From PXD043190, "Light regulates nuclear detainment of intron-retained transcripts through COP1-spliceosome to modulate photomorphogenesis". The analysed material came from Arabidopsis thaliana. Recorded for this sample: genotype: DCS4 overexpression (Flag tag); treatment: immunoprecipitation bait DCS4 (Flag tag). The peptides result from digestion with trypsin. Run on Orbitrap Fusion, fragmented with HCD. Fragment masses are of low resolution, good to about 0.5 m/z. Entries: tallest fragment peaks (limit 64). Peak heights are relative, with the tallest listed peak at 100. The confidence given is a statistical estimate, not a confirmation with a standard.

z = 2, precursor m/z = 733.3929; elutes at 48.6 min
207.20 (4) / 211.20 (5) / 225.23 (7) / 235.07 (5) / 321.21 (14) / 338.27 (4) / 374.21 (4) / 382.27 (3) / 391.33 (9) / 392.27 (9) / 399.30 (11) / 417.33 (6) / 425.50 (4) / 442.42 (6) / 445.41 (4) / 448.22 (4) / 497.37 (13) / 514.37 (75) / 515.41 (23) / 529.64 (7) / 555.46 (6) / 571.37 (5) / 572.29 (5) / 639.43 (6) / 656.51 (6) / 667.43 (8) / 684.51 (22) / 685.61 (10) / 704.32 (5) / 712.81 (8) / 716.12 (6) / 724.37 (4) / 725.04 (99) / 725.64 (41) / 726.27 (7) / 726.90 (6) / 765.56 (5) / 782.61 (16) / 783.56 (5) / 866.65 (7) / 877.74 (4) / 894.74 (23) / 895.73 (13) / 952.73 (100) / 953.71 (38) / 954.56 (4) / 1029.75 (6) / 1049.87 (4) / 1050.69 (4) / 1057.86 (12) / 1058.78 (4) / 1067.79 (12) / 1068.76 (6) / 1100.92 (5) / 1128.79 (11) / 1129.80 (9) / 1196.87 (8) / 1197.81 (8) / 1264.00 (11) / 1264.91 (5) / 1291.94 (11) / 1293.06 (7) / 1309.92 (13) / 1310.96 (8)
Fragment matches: {"338.27": "y2 +YR", "685.61": "y5 +IYA", "782.61": "y6 +P", "895.73": "y7 +L", "952.73": "y8 +G", "1067.79": "y9 +D", "1196.87": "y10 +E", "1309.92": "y11 +L", "399.30": "b3 +RLE", "514.37": "b4 +D", "571.37": "b5 +G", "684.51": "b6 +L", "894.74": "b8 +PI", "1057.86": "b9 +Y", "1128.79": "b10 +A", "1291.94": "b11 +Y", "555.46": "y4-NH3", "765.56": "y6-NH3", "1049.87": "y9-H2O", "1050.69": "y9-NH3", "497.37": "b4-NH3", "1029.75": "a9", "1100.92": "a10", "391.33": "y3-H2O or b7++", "667.43": "b6-NH3 or y5-H2O", "515.41": "b4 13C", "783.56": "y6 13C", "953.71": "y8 13C", "1058.78": "b9 13C", "1068.76": "y9 13C", "1129.80": "b10 13C", "1197.81": "y10 13C", "1293.06": "b11 13C", "1310.96": "y11 13C"}
Likeliest peptide: RLEDGLPIYAYR
Est. probability: 0.99
Monoisotopic mass: 1464.7725 Da | Error: -0.9 ppm | Intensity explained: 63% | Bond coverage: 11 of 11 | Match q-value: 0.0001 | Residues whose order the peaks leave open: none